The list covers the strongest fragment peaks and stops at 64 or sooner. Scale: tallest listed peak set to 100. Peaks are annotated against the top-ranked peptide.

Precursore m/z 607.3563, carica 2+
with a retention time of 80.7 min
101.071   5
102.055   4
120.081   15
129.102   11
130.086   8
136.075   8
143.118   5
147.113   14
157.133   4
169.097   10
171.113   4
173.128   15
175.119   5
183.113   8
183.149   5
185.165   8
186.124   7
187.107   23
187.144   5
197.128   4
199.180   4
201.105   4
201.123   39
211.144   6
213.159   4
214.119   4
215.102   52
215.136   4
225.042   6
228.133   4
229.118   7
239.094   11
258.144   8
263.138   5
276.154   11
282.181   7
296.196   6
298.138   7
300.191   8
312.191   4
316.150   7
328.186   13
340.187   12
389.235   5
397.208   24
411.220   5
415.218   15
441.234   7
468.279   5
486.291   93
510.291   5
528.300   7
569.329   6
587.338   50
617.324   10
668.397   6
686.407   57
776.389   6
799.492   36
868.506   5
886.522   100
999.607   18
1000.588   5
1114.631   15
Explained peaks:
147.113,y1 +K
276.154,y2 +E
389.235,y3 +L
486.291,y4 +P
587.338,y5 +T
686.407,y6 +V
799.492,y7 +L
886.522,y8 +S
999.607,y9 +I
1114.631,y10 +D
215.102,b2 +VD
328.186,b3 +I
415.218,b4 +S
528.300,b5 +L
129.102,y1-H2O
130.086,y1-NH3
258.144,y2-H2O
468.279,y4-H2O
569.329,y5-H2O
668.397,y6-H2O
868.506,y8-H2O
397.208,b4-H2O
510.291,b5-H2O
187.107,a2
300.191,a3
173.128,int IS-CO
183.113,int IS-H2O
183.149,int PL-CO
185.165,int LV-CO
201.123,int IS
211.144,int PL
213.159,int LV
229.118,int DI
298.138,int DIS-H2O
312.191,int TPL
316.150,int DIS
340.187,int PLE
441.234,int TPLE
102.055,E immonium
Peptide call: VDISLVTPLEK - near certain
Modified residues: none | Elemental formula: C55H96N12O18 | Bond coverage: 10 of 10 | Source protein: Uncharacterized protein (AXG93_3791s1090, A0A176WPX4) | Organism: Marchantia polymorpha | Neutral mass: 1212.698 Da | Residues the ladder does not order: none

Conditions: The analysed material came from Marchantia polymorpha. Recorded for this sample: run type: fraction series; material: thallus with rhizoids; pooled conditions: Tak-1, Tak-2, Mpfer-1, Mpmri-1; extract: strong cation exchange fractionation; fraction: SCX fraction 5. Digestion enzyme: trypsin. Fragmentation by HCD; spectra measured on Q Exactive Plus.